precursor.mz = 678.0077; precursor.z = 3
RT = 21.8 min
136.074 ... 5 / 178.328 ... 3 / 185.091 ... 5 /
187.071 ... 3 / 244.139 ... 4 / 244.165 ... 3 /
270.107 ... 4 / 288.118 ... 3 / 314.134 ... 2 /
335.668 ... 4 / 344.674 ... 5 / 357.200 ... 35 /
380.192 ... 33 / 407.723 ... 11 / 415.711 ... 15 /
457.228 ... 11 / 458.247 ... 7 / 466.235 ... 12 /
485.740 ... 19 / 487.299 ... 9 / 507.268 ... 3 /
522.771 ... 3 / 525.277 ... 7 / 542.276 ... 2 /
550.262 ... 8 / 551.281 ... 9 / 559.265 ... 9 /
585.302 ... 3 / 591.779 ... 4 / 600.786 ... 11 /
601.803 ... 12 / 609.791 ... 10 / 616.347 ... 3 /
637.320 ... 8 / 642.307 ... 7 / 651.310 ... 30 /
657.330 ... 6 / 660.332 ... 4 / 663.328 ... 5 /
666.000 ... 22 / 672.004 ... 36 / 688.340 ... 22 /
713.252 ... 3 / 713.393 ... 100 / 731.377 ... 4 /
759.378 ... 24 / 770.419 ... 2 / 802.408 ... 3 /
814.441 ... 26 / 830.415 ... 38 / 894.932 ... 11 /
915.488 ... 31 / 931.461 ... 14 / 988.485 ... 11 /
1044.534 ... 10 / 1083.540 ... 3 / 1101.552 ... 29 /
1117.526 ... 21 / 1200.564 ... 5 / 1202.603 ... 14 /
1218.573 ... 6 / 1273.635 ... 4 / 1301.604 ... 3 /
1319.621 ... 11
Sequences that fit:
- RSPPSYAATGETTPESRPK, 99%
Modifications: none
Calculated monoisotopic mass: 2031.0021 Da
Precursor error: -0.4 ppm
Matched intensity: 91%
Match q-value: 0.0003
Neutral mass: 2031.001 Da
Peak identities: immonium Y at 136.074, int(SP) at 185.091, int(GE) at 187.071, b2 at 244.139, y2 at 244.165, int(TGE-H2O) at 270.107, int(TGE) at 288.118, int(PES) at 314.134, b6-H2O 2+ at 335.668, b6 2+ at 344.674, y6 2+ at 357.200, b7 2+ at 380.192, y7 2+ at 407.723, b8 2+ at 415.711, b9-H2O 2+ at 457.228, y8 2+ at 458.247, b9 2+ at 466.235, b10-H2O 2+ at 485.740, y4 at 487.299, b5-H2O at 507.268, y9 2+ at 522.771, b5 at 525.277, y10-H2O 2+ at 542.276, b11-H2O 2+ at 550.262, y10 2+ at 551.281, b11 2+ at 559.265, b12-H2O 2+ at 600.786, y11 2+ at 601.803, b12 2+ at 609.791, y12 2+ at 637.320, b13-H2O 2+ at 651.310, prec-H2O 3+ at 672.004, b6 at 688.340, y6 at 713.393, b7 at 759.378, y7 at 814.441, b8 at 830.415, b17 2+ at 894.932, y8 at 915.488, b9 at 931.461, b10 at 988.485, y9 at 1044.534, y10-H2O at 1083.540, y10 at 1101.552, b11 at 1117.526, b12-H2O at 1200.564, y11 at 1202.603, b12 at 1218.573, y12 at 1273.635, b13-H2O at 1301.604, b13 at 1319.621

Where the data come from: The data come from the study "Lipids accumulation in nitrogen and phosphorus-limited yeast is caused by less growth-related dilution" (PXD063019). Species in the dataset: Yarrowia lipolytica and Rhodotorula toruloides. The sample: strain: IFO0880; material: cells; method: label-free data-dependent acquisition, Orbitrap Fusion Lumos. The digestion used trypsin. Fragmentation used: HCD.